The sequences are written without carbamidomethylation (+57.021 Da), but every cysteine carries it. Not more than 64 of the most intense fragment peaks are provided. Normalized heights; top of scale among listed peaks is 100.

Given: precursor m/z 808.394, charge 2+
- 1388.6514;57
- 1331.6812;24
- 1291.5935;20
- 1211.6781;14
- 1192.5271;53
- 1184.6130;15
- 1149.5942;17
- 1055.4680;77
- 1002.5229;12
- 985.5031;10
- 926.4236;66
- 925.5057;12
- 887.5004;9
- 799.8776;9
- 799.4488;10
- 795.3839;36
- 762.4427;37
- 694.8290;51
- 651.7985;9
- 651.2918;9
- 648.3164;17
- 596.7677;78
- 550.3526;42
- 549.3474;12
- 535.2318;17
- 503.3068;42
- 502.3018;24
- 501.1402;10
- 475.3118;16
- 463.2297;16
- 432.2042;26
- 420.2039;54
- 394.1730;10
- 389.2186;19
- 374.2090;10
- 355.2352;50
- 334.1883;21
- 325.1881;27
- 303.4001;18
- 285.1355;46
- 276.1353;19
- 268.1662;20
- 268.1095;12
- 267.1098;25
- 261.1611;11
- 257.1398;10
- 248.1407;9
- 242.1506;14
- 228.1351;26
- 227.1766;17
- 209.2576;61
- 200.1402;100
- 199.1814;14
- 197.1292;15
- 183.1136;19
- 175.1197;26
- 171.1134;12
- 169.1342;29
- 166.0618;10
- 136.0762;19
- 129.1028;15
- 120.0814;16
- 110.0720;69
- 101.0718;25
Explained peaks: y1 = 175.1197 | y3 = 420.2039 | y4 = 535.2318 | y5 = 648.3164 | y6 = 795.3839 | y7 = 926.4236 | y8 = 1055.4680 | y9 = 1192.5271 | y9^2 = 596.7677 | y10 = 1291.5935 | y11 = 1388.6514 | y11^2 = 694.8290 | b2 = 228.1351 | b3 = 325.1881 | a2 = 200.1402 | parent-NH3^2 = 799.8776 | internal-PV-CO = 169.1342 | internal-PV = 197.1292 | internal-FL = 261.1611 | internal-HE = 267.1098 | internal-PVH = 334.1883 | internal-PVHE = 463.2297 | imm H = 110.0720 | imm F = 120.0814
Candidates, best first:
1) NLPVHEMFLDMNR: 99%
PTMs: none | Formula: C70H110N20O20S2 | Intensity explained: 54% | Bond coverage: 10 of 12 | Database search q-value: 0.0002 | Protein match: Probable cytochrome P450 12e1, mitochondrial (Cyp12e1, Q9VGZ0) | Position in protein: 61-73 | Taxon: Drosophila melanogaster | Precursor neutral mass: 1614.773 Da

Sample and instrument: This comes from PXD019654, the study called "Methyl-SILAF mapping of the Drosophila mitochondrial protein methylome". The sample is from Drosophila melanogaster. The proteins underwent trypsin digestion. The data were collected using HCD fragmentation.